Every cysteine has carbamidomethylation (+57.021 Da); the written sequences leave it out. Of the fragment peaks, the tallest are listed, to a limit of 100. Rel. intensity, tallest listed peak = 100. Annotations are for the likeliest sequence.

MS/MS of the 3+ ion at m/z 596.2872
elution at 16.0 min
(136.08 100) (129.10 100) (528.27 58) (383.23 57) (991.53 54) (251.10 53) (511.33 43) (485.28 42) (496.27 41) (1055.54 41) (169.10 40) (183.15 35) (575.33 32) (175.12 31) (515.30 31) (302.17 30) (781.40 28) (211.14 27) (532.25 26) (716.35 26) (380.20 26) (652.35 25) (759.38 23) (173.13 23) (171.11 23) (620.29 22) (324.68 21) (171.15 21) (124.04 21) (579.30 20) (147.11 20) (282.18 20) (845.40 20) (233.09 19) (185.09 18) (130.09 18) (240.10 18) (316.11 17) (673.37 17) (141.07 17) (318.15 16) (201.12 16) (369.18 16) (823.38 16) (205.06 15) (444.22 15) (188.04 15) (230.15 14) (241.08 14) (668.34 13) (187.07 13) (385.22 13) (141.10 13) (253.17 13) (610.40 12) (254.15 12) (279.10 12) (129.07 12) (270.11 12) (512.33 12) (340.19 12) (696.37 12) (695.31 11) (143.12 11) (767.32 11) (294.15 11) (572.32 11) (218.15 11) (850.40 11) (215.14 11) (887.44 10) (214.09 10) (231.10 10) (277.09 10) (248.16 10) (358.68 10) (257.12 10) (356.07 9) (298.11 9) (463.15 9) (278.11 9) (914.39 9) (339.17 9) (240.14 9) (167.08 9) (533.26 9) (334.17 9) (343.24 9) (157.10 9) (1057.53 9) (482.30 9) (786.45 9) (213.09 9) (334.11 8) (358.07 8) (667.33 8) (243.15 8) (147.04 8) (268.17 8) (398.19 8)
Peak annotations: 175.12 [y1+ +R]; 579.30 [y5+]; 716.35 [y6+ +H]; 358.68 [y6++]; 845.40 [y7+ +E]; 1055.54 [y9+ +PI]; 528.27 [y9++]; 171.11 [b2+ +LG]; 318.15 [b3+ +M[Oxidation]]; 515.30 [y5-CH4SO+]; 652.35 [y6-CH4SO+]; 781.40 [y7-CH4SO+]; 991.53 [y9-CH4SO+]; 496.27 [y9-CH4SO++]; 254.15 [b3-CH4SO+]; 143.12 [a2+]
Peptide call: LGM[Oxidation]EEGVPIEHGM[Oxidation]VTR - 90%
PTMs: oxidation on M3 and oxidation on M13
Precursor error: +0.5 ppm
Bond coverage: 7 of 15
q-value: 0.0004
Taxon: Nitrospira moscoviensis

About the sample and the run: Sample: Nitrospira moscoviensis. Sample details: strain: M-1; genome: NZ_CP011801.1; material: cells; medium: NOB mineral salts medium with nitrite; setting: membrane bioreactor, steady state; extract: membrane protein fraction (DDM solubilised). The proteins were cleaved with trypsin. Instrument for these spectra: Q Exactive.